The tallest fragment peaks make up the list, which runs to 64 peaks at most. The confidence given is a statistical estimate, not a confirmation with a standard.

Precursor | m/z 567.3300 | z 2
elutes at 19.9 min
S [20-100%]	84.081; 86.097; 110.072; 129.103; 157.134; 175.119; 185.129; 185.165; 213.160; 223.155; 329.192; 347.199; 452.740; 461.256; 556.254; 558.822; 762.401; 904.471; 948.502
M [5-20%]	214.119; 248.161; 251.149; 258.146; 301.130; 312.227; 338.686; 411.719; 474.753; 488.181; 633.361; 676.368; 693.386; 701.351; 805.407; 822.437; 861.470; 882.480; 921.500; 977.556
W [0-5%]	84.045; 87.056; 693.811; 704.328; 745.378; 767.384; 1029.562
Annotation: y1 +R (175.119), y3 +GP (329.192), y6 +HAR (693.386), y6(2+) (347.199), y7 +E (822.437), y7(2+) (411.719), y8 +V (921.500), y8(2+) (461.256), b2 +VI (213.160), b3 +V (312.227), y6-NH3 (676.368), y6-NH3(2+) (338.686), y7-NH3 (805.407), y8-NH3 (904.471), y8-NH3(2+) (452.740), a2 (185.165), precursor-NH3(2+) (558.822), Imm-E-H2O (84.045), Imm-L/I (86.097), Imm-H (110.072)
Putative peptide: VIVEHARGPR
ID confidence: confident, 99%
Runners-up: none found
Molecular formula: C49H84N18O13 | Calculated mass: 1132.6465 Da | Mass error: -0.9 ppm | Explained intensity: 56% | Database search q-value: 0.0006 | Residues whose order the peaks leave open: V1-I2, H5-R7, G8-P9

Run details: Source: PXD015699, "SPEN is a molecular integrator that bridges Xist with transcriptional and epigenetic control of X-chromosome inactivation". The sample derives from Mus musculus. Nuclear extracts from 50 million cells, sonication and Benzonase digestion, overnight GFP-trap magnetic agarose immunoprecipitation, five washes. Sample conditions: material: nuclear extract; extract: GFP-trap immunoprecipitate. The sample was digested using trypsin. Tandem mass spectra were obtained on Q Exactive HF-X by means of HCD fragmentation.